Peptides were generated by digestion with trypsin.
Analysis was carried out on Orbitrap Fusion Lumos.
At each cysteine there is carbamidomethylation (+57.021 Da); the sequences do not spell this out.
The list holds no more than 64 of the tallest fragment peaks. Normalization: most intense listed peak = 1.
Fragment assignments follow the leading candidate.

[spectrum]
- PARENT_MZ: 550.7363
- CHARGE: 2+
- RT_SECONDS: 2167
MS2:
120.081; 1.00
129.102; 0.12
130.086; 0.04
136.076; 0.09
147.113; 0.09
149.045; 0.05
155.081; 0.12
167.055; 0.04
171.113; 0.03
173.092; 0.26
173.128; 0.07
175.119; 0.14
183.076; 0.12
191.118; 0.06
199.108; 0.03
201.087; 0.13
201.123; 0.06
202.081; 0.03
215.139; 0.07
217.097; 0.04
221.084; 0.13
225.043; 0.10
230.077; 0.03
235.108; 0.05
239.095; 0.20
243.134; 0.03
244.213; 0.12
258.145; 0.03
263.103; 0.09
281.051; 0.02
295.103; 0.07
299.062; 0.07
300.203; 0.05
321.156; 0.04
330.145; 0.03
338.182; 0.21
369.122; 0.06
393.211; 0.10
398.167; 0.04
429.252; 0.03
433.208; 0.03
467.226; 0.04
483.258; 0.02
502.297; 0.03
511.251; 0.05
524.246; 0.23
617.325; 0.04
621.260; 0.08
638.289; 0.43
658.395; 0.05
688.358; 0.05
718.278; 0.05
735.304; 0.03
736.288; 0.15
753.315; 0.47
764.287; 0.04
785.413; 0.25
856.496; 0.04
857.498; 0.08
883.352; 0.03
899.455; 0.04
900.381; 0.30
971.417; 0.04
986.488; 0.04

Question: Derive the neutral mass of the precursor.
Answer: The neutral mass is 1099.458 Da, from (m/z − 1.00728) × 2.

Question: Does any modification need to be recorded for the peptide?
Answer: No, none to report.

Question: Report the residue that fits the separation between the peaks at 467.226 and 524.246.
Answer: For a gap of 57.020, the match is glycine (G), with residue mass 57.021.

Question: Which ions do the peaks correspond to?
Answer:
175.12,y1 +R
338.18,y2 +Y
467.23,y3 +E
524.25,y4 +G
638.29,y5 +N
753.32,y6 +D
900.38,y7 +F
971.42,y8 +A
201.09,b2 +EA
321.16,y2-NH3
621.26,y5-NH3
735.30,y6-H2O
736.29,y6-NH3
883.35,y7-NH3
183.08,b2-H2O
330.15,b3-H2O
173.09,a2
202.08,DN-CO internal
230.08,DN internal
235.11,FD-CO internal
263.10,FD internal
120.08,imm F
136.08,imm Y

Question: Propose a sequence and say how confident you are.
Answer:
1. EAFDNGEYR (near certain, 99%)
Likely also present: LSNPADNIQK, charge 2, m/z 550.29; its peaks: y1 147.11, b2 201.12, b5 483.26, y4 502.30, y5 617.33, y6 688.36, y7 785.41, y8 899.46, y9 986.49